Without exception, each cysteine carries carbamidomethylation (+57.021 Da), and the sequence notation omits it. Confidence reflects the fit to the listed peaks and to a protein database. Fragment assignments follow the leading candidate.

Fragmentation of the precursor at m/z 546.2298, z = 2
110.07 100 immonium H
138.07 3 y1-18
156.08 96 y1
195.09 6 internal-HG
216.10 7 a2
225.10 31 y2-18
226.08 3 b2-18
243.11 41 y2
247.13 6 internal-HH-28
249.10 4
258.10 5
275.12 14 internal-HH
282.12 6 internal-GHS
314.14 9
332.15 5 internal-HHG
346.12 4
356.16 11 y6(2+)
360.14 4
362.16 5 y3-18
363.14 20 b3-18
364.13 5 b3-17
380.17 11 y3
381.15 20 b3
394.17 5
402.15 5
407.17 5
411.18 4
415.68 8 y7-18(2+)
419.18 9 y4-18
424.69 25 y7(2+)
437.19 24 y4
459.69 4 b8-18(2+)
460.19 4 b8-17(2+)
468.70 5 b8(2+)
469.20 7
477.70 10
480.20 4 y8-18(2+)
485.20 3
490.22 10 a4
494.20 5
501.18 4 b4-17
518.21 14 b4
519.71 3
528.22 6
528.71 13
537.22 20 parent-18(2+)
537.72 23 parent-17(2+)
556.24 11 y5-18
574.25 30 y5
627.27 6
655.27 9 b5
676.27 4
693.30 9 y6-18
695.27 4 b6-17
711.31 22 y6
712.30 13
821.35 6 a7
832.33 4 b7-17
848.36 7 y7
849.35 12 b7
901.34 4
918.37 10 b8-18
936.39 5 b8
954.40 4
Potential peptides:
1. NEHHHGHSH | firm
Cleavages seen: 7 of 8 | Taxon: Homo sapiens | Neutral mass: 1090.445 Da | Order taken from the database: N1-E2

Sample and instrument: The sample was obtained from Homo sapiens. Sample details: strain: HCT116; material: cells; extract: HLA class I bound peptides (immunoprecipitation); method: Q Exactive. The fragmentation method was HCD.